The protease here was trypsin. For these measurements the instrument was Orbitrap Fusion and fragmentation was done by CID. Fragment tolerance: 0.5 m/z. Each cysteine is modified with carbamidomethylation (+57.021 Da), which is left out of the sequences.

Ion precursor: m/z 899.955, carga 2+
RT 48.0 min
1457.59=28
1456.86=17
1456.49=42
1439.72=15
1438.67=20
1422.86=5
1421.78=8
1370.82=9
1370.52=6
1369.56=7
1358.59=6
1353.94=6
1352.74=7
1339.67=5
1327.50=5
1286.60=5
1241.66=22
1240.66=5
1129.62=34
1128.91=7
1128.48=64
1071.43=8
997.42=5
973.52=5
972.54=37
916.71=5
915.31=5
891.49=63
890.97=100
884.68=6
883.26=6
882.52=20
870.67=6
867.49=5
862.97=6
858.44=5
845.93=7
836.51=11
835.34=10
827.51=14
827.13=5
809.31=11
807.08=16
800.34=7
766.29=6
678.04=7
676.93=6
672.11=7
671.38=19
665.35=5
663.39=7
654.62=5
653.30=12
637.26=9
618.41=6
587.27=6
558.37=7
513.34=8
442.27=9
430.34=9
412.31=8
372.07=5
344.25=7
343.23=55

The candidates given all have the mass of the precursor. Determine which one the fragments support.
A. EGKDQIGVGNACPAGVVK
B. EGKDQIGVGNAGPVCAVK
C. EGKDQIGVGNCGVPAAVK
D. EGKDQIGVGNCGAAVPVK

D
Tally of matched b and y ions: 16 for A, 15 for B, 15 for C and 19 for D.

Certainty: 99%
Peak labels: [(343.23, "y3"), (412.31, "b4-H2O"), (430.34, "b4"), (442.27, "y4"), (513.34, "y5"), (558.37, "b5"), (653.30, "b6-H2O"), (671.38, "b6"), (807.08, "y16(2+)"), (809.31, "b8-H2O"), (827.51, "b8"), (835.34, "y17(2+)"), (867.49, "b9-NH3"), (890.97, "precursor-H2O(2+)"), (972.54, "y10"), (973.52, "y10 M+1"), (1128.48, "y12"), (1241.66, "y13"), (1286.60, "b13"), (1339.67, "b14-H2O"), (1352.74, "y14-NH3"), (1353.94, "y14-NH3 M+1"), (1438.67, "b15-H2O"), (1456.49, "b15")]